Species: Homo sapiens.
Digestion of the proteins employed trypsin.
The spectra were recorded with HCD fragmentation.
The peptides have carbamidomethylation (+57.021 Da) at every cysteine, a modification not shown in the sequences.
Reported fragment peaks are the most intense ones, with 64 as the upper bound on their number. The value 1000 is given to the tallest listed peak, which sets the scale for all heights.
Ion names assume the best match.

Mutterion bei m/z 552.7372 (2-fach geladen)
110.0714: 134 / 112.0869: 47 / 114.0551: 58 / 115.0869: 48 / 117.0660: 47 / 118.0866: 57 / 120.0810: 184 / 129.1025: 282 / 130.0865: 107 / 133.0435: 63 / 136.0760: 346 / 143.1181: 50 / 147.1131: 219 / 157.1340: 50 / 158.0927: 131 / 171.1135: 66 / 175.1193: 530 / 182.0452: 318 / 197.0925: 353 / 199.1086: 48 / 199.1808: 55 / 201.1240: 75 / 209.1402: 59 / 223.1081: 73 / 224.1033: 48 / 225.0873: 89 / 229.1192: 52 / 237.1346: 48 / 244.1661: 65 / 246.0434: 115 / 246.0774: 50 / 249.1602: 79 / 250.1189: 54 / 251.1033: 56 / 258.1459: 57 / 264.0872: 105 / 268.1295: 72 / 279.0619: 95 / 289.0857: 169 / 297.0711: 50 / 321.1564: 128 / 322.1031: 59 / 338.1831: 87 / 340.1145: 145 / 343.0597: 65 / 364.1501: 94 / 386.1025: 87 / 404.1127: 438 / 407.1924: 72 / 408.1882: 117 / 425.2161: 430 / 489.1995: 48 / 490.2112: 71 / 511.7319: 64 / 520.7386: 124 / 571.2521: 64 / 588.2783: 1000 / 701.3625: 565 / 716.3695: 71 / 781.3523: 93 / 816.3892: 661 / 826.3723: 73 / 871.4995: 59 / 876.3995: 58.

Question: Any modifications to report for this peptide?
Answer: Yes, the peptide bears acetylation on the N-terminus.

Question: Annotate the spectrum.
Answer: 588.2783: y(4), 816.3892: y(6), 701.3625: y(5), 175.1193: y(1), 404.1127: b(3), 425.2161: y(3), 136.0760: imm(Y), 289.0857: b(2), 158.0927: y(1)-NH3, 321.1564: y(2)-NH3, 408.1882: y(3)-NH3, 386.1025: b(3)-H2O, 338.1831: y(2), 201.1240: int(DL-CO), 223.1081: int(YS-CO), 571.2521: y(4)-NH3, 251.1033: int(YS), 229.1192: int(DL), 112.0869: imm(R-NH3)

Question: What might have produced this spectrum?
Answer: (ac)-DMDLYSYR - very strong, 99%

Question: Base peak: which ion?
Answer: m/z 588.2783 = y(4); the last 4 residues (YSYR), charge 1+.